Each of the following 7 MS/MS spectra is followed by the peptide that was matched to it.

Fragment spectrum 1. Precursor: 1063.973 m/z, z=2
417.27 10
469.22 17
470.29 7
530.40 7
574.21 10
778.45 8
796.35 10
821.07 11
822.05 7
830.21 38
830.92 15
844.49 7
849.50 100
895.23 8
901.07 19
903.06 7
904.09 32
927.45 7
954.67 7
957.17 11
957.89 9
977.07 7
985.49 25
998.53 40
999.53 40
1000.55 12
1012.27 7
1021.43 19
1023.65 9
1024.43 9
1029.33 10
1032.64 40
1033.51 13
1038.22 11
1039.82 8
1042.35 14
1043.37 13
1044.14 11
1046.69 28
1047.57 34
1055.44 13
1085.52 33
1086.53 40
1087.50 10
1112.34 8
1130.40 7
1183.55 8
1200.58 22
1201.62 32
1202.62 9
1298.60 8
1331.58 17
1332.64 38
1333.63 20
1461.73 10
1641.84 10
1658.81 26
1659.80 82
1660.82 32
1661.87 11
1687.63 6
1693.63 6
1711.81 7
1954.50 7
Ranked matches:
  ASYM(ox)PTEMDSPQNEILER - very strong, 99%
Annotation:
417.27 10 (y3)
469.22 17 (b4)
470.29 7 (b4+i)
530.40 7 (y4)
574.21 10 (unassigned)
778.45 8 (unassigned)
796.35 10 (b7)
821.07 11 (y14-18(2+))
822.05 7 (unassigned)
830.21 38 (y14(2+))
830.92 15 (unassigned)
844.49 7 (unassigned)
849.50 100 (unassigned)
895.23 8 (unassigned)
901.07 19 (unassigned)
903.06 7 (unassigned)
904.09 32 (unassigned)
927.45 7 (b8)
954.67 7 (unassigned)
957.17 11 (unassigned)
957.89 9 (unassigned)
977.07 7 (unassigned)
985.49 25 (unassigned)
998.53 40 (y8)
999.53 40 (unassigned)
1000.55 12 (unassigned)
1012.27 7 (unassigned)
1021.43 19 (unassigned)
1023.65 9 (unassigned)
1024.43 9 (unassigned)
1029.33 10 (unassigned)
1032.64 40 (unassigned)
1033.51 13 (unassigned)
1038.22 11 (unassigned)
1039.82 8 (unassigned)
1042.35 14 (b9)
1043.37 13 (unassigned)
1044.14 11 (unassigned)
1046.69 28 (unassigned)
1047.57 34 (unassigned)
1055.44 13 (unassigned)
1085.52 33 (y9)
1086.53 40 (unassigned)
1087.50 10 (unassigned)
1112.34 8 (b10-17)
1130.40 7 (unassigned)
1183.55 8 (y10-17)
1200.58 22 (y10)
1201.62 32 (unassigned)
1202.62 9 (unassigned)
1298.60 8 (unassigned)
1331.58 17 (y11)
1332.64 38 (unassigned)
1333.63 20 (unassigned)
1461.73 10 (unassigned)
1641.84 10 (unassigned)
1658.81 26 (y14)
1659.80 82 (unassigned)
1660.82 32 (unassigned)
1661.87 11 (unassigned)
1687.63 6 (unassigned)
1693.63 6 (b15-17)
1711.81 7 (unassigned)
1954.50 7 (unassigned)

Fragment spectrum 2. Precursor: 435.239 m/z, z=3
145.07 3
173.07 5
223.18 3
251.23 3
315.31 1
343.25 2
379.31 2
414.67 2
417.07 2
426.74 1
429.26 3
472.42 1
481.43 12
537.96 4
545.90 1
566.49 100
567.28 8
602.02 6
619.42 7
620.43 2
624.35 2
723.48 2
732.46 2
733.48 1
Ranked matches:
  TAGIEVMDIAKR - very strong, 99%
Annotation:
145.07 3 (a2)
173.07 5 (b2)
223.18 3 (unassigned)
251.23 3 (unassigned)
315.31 1 (unassigned)
343.25 2 (b4)
379.31 2 (unassigned)
414.67 2 (unassigned)
417.07 2 (y7(2+))
426.74 1 (unassigned)
429.26 3 (unassigned)
472.42 1 (unassigned)
481.43 12 (y8(2+))
537.96 4 (y9(2+))
545.90 1 (unassigned)
566.49 100 (y10(2+))
567.28 8 (unassigned)
602.02 6 (y11(2+))
619.42 7 (unassigned)
620.43 2 (unassigned)
624.35 2 (unassigned)
723.48 2 (unassigned)
732.46 2 (unassigned)
733.48 1 (unassigned)

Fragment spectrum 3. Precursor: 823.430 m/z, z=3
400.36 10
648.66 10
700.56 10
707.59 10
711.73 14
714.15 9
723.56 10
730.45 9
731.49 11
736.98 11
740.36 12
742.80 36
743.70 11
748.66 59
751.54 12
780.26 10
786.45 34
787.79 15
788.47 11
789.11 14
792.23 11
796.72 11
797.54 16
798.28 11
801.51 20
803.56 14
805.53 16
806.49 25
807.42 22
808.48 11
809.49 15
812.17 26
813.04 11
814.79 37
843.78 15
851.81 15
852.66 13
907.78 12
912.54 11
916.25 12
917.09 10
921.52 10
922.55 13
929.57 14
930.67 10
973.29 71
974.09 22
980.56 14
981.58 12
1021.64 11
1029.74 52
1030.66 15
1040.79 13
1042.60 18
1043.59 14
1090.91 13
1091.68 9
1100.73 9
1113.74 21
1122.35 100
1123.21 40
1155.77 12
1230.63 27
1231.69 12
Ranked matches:
  INRDNLNDSISAILQASQDKPR - strong, 90%
Annotation:
400.36 10 (y3)
648.66 10 (unassigned)
700.56 10 (unassigned)
707.59 10 (unassigned)
711.73 14 (unassigned)
714.15 9 (y13(2+) or b13(2+))
723.56 10 (unassigned)
730.45 9 (y6)
731.49 11 (unassigned)
736.98 11 (unassigned)
740.36 12 (unassigned)
742.80 36 (unassigned)
743.70 11 (unassigned)
748.66 59 (y14-18(2+))
751.54 12 (unassigned)
780.26 10 (unassigned)
786.45 34 (unassigned)
787.79 15 (unassigned)
788.47 11 (unassigned)
789.11 14 (unassigned)
792.23 11 (unassigned)
796.72 11 (unassigned)
797.54 16 (unassigned)
798.28 11 (unassigned)
801.51 20 (y7)
803.56 14 (unassigned)
805.53 16 (unassigned)
806.49 25 (unassigned)
807.42 22 (unassigned)
808.48 11 (unassigned)
809.49 15 (unassigned)
812.17 26 (unassigned)
813.04 11 (unassigned)
814.79 37 (y15(2+))
843.78 15 (unassigned)
851.81 15 (unassigned)
852.66 13 (unassigned)
907.78 12 (unassigned)
912.54 11 (y8-17)
916.25 12 (unassigned)
917.09 10 (unassigned)
921.52 10 (unassigned)
922.55 13 (unassigned)
929.57 14 (y8)
930.67 10 (y8+i)
973.29 71 (unassigned)
974.09 22 (unassigned)
980.56 14 (unassigned)
981.58 12 (unassigned)
1021.64 11 (unassigned)
1029.74 52 (unassigned)
1030.66 15 (unassigned)
1040.79 13 (unassigned)
1042.60 18 (y9 or b9)
1043.59 14 (unassigned)
1090.91 13 (unassigned)
1091.68 9 (unassigned)
1100.73 9 (unassigned)
1113.74 21 (unassigned)
1122.35 100 (unassigned)
1123.21 40 (unassigned)
1155.77 12 (y10 or b10)
1230.63 27 (unassigned)
1231.69 12 (unassigned)

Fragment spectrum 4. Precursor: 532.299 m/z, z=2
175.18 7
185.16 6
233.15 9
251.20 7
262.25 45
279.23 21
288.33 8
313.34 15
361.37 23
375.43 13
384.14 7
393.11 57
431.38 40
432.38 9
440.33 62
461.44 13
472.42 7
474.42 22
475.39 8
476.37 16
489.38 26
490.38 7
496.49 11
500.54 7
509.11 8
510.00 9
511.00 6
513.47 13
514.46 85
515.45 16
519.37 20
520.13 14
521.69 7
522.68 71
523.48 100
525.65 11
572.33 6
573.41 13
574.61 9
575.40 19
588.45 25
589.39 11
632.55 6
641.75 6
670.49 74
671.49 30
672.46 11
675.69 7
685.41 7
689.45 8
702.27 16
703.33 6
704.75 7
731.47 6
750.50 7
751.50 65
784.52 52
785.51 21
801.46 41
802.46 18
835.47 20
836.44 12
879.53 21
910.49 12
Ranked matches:
  ALQYVNSLR - very strong, 98%
Annotation:
175.18 7 (y1)
185.16 6 (b2)
233.15 9 (unassigned)
251.20 7 (unassigned)
262.25 45 (unassigned)
279.23 21 (unassigned)
288.33 8 (y2)
313.34 15 (b3)
361.37 23 (unassigned)
375.43 13 (y3)
384.14 7 (unassigned)
393.11 57 (unassigned)
431.38 40 (unassigned)
432.38 9 (unassigned)
440.33 62 (y7(2+))
461.44 13 (unassigned)
472.42 7 (y4-17)
474.42 22 (unassigned)
475.39 8 (unassigned)
476.37 16 (b4)
489.38 26 (y4)
490.38 7 (y4+i)
496.49 11 (unassigned)
500.54 7 (unassigned)
509.11 8 (unassigned)
510.00 9 (unassigned)
511.00 6 (unassigned)
513.47 13 (unassigned)
514.46 85 (unassigned)
515.45 16 (unassigned)
519.37 20 (unassigned)
520.13 14 (unassigned)
521.69 7 (unassigned)
522.68 71 (unassigned)
523.48 100 (prec-18(2+))
525.65 11 (unassigned)
572.33 6 (unassigned)
573.41 13 (unassigned)
574.61 9 (unassigned)
575.40 19 (b5)
588.45 25 (y5)
589.39 11 (y5+i)
632.55 6 (unassigned)
641.75 6 (unassigned)
670.49 74 (unassigned)
671.49 30 (unassigned)
672.46 11 (unassigned)
675.69 7 (unassigned)
685.41 7 (unassigned)
689.45 8 (b6)
702.27 16 (unassigned)
703.33 6 (unassigned)
704.75 7 (unassigned)
731.47 6 (unassigned)
750.50 7 (unassigned)
751.50 65 (y6)
784.52 52 (unassigned)
785.51 21 (unassigned)
801.46 41 (unassigned)
802.46 18 (unassigned)
835.47 20 (unassigned)
836.44 12 (unassigned)
879.53 21 (y7)
910.49 12 (unassigned)

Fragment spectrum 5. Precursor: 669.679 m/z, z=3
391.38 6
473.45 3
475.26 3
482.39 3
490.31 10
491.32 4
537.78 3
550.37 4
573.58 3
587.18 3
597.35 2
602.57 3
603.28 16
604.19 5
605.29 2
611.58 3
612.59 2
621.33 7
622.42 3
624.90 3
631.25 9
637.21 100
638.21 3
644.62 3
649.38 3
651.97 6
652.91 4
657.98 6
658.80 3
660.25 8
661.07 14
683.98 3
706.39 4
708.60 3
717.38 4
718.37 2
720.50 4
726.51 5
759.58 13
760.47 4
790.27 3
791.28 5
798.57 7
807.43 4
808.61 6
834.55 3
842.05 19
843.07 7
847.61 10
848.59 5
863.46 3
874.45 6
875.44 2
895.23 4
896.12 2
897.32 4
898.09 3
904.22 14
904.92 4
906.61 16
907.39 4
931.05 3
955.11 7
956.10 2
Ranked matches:
  SLLNKTEEEEKTDVPFK - very strong, 99%
Annotation:
391.38 6 (y3)
473.45 3 (unassigned)
475.26 3 (unassigned)
482.39 3 (unassigned)
490.31 10 (y4)
491.32 4 (y4+i)
537.78 3 (unassigned)
550.37 4 (unassigned)
573.58 3 (unassigned)
587.18 3 (unassigned)
597.35 2 (unassigned)
602.57 3 (unassigned)
603.28 16 (y15(3+))
604.19 5 (unassigned)
605.29 2 (unassigned)
611.58 3 (unassigned)
612.59 2 (unassigned)
621.33 7 (unassigned)
622.42 3 (unassigned)
624.90 3 (unassigned)
631.25 9 (unassigned)
637.21 100 (unassigned)
638.21 3 (unassigned)
644.62 3 (unassigned)
649.38 3 (unassigned)
651.97 6 (unassigned)
652.91 4 (unassigned)
657.98 6 (unassigned)
658.80 3 (unassigned)
660.25 8 (unassigned)
661.07 14 (unassigned)
683.98 3 (unassigned)
706.39 4 (y6)
708.60 3 (unassigned)
717.38 4 (unassigned)
718.37 2 (unassigned)
720.50 4 (unassigned)
726.51 5 (unassigned)
759.58 13 (b13(2+))
760.47 4 (unassigned)
790.27 3 (unassigned)
791.28 5 (unassigned)
798.57 7 (unassigned)
807.43 4 (unassigned)
808.61 6 (unassigned)
834.55 3 (y7)
842.05 19 (unassigned)
843.07 7 (unassigned)
847.61 10 (y14(2+))
848.59 5 (unassigned)
863.46 3 (unassigned)
874.45 6 (unassigned)
875.44 2 (unassigned)
895.23 4 (unassigned)
896.12 2 (unassigned)
897.32 4 (unassigned)
898.09 3 (unassigned)
904.22 14 (y15(2+))
904.92 4 (unassigned)
906.61 16 (unassigned)
907.39 4 (unassigned)
931.05 3 (unassigned)
955.11 7 (unassigned)
956.10 2 (unassigned)

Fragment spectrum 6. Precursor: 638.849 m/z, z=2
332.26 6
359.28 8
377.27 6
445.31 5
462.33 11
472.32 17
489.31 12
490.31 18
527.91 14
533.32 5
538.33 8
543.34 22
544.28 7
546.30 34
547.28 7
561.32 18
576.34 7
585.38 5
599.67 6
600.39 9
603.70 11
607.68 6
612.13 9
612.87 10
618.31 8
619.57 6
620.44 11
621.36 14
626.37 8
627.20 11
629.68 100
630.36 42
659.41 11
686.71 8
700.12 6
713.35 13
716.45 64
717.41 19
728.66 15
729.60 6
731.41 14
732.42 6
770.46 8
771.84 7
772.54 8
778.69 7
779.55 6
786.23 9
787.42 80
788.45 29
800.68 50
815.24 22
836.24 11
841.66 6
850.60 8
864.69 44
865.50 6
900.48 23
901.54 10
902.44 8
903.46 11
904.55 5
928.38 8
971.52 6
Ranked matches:
  FGTAIAGIGDINK - very strong, 99%
Annotation:
332.26 6 (unassigned)
359.28 8 (unassigned)
377.27 6 (b4)
445.31 5 (unassigned)
462.33 11 (a5)
472.32 17 (b5-18 or y4-17)
489.31 12 (y4)
490.31 18 (b5)
527.91 14 (unassigned)
533.32 5 (a6)
538.33 8 (unassigned)
543.34 22 (b6-18)
544.28 7 (b6-18+i)
546.30 34 (y5)
547.28 7 (y5+i)
561.32 18 (b6)
576.34 7 (unassigned)
585.38 5 (unassigned)
599.67 6 (unassigned)
600.39 9 (b7-18)
603.70 11 (unassigned)
607.68 6 (unassigned)
612.13 9 (unassigned)
612.87 10 (unassigned)
618.31 8 (b7)
619.57 6 (unassigned)
620.44 11 (unassigned)
621.36 14 (unassigned)
626.37 8 (unassigned)
627.20 11 (unassigned)
629.68 100 (prec-18(2+))
630.36 42 (unassigned)
659.41 11 (y6)
686.71 8 (unassigned)
700.12 6 (unassigned)
713.35 13 (b8-18)
716.45 64 (y7)
717.41 19 (y7+i)
728.66 15 (unassigned)
729.60 6 (unassigned)
731.41 14 (b8)
732.42 6 (b8+i)
770.46 8 (unassigned)
771.84 7 (unassigned)
772.54 8 (unassigned)
778.69 7 (unassigned)
779.55 6 (unassigned)
786.23 9 (unassigned)
787.42 80 (y8)
788.45 29 (unassigned)
800.68 50 (unassigned)
815.24 22 (unassigned)
836.24 11 (unassigned)
841.66 6 (unassigned)
850.60 8 (unassigned)
864.69 44 (unassigned)
865.50 6 (unassigned)
900.48 23 (y9)
901.54 10 (y9+i)
902.44 8 (unassigned)
903.46 11 (b10)
904.55 5 (b10+i)
928.38 8 (unassigned)
971.52 6 (y10)

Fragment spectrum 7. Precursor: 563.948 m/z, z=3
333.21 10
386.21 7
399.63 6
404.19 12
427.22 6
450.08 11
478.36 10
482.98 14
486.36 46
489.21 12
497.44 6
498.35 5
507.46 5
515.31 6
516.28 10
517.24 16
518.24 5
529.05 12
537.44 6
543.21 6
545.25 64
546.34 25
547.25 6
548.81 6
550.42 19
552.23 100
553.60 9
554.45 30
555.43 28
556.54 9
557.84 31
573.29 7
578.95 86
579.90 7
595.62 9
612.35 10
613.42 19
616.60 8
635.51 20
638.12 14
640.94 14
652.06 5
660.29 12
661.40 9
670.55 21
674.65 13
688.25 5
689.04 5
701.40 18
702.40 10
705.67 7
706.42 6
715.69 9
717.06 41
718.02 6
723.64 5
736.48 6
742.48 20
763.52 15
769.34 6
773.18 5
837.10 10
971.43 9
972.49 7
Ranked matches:
  QEYLGKPTIDPDADK - very strong, 99%
Annotation:
333.21 10 (y3)
386.21 7 (unassigned)
399.63 6 (unassigned)
404.19 12 (b3-17)
427.22 6 (unassigned)
450.08 11 (unassigned)
478.36 10 (unassigned)
482.98 14 (unassigned)
486.36 46 (y9(2+))
489.21 12 (unassigned)
497.44 6 (unassigned)
498.35 5 (unassigned)
507.46 5 (unassigned)
515.31 6 (unassigned)
516.28 10 (unassigned)
517.24 16 (b4-17)
518.24 5 (b4-17+i)
529.05 12 (unassigned)
537.44 6 (unassigned)
543.21 6 (unassigned)
545.25 64 (y5)
546.34 25 (y5+i)
547.25 6 (unassigned)
548.81 6 (unassigned)
550.42 19 (y10(2+))
552.23 100 (unassigned)
553.60 9 (unassigned)
554.45 30 (unassigned)
555.43 28 (unassigned)
556.54 9 (unassigned)
557.84 31 (prec-18(3+))
573.29 7 (unassigned)
578.95 86 (y11(2+))
579.90 7 (unassigned)
595.62 9 (unassigned)
612.35 10 (unassigned)
613.42 19 (unassigned)
616.60 8 (unassigned)
635.51 20 (y12(2+))
638.12 14 (unassigned)
640.94 14 (unassigned)
652.06 5 (unassigned)
660.29 12 (y6)
661.40 9 (unassigned)
670.55 21 (b12-18(2+))
674.65 13 (unassigned)
688.25 5 (unassigned)
689.04 5 (unassigned)
701.40 18 (b6-18)
702.40 10 (b6-18+i)
705.67 7 (unassigned)
706.42 6 (unassigned)
715.69 9 (unassigned)
717.06 41 (y13(2+))
718.02 6 (unassigned)
723.64 5 (unassigned)
736.48 6 (unassigned)
742.48 20 (unassigned)
763.52 15 (b14-18(2+))
769.34 6 (unassigned)
773.18 5 (unassigned)
837.10 10 (unassigned)
971.43 9 (y9)
972.49 7 (y9+i)

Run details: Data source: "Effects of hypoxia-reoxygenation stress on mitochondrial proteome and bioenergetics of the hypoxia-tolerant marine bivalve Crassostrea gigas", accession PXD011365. Species: Magallana gigas. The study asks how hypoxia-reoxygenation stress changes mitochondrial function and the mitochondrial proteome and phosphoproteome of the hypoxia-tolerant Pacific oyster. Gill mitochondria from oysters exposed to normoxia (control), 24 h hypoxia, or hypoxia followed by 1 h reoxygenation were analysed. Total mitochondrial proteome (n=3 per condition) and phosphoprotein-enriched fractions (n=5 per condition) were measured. Gill mitochondria isolated; total proteins separated by 1D PAGE and in-gel trypsin digested (LTQ Orbitrap Classic), or phosphoproteins enriched with Pro-Q Diamond, short 1D PAGE cleanup, in-gel digestion, StageTips; C18 nanoLC, data-dependent CID MS/MS on LTQ Orbitrap Velos. The protease used was trypsin. Fragments were measured at unit resolution, so match them within 0.5 m/z.